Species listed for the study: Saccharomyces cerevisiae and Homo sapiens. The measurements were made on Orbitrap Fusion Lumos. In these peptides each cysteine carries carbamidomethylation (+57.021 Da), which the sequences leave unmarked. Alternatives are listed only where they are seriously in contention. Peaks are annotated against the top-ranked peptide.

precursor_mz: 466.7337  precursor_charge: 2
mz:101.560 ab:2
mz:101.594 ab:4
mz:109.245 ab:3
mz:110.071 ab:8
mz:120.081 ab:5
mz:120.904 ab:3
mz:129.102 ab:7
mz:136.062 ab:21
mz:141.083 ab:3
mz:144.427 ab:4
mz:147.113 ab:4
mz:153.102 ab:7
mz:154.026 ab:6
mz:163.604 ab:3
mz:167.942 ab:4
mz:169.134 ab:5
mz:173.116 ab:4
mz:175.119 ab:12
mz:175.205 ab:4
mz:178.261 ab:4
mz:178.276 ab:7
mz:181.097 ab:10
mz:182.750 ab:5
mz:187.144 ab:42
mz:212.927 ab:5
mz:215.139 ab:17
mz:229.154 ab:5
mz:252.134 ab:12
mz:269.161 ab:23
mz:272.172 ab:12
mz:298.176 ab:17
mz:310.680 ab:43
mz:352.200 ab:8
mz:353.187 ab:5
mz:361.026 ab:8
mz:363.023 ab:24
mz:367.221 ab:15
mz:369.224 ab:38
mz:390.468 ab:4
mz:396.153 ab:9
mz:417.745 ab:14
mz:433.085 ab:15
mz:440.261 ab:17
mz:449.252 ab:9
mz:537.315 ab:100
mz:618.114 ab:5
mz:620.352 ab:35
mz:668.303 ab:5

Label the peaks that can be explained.
  175.119 y1 +R
  272.172 y2 +P
  369.224 y3 +P
  440.261 y4 +A
  537.315 y5 +P
  269.161 y5^2
  215.139 b2 +TL
  396.153 b3 +T[Phospho]
  352.200 y3-17
  620.352 y6-98
  310.680 y6-98^2
  367.221 y7-98^2
  298.176 b3-98
  187.144 a2
  417.745 p-98^2

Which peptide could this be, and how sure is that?
TLT[Phospho]PAPPR, confident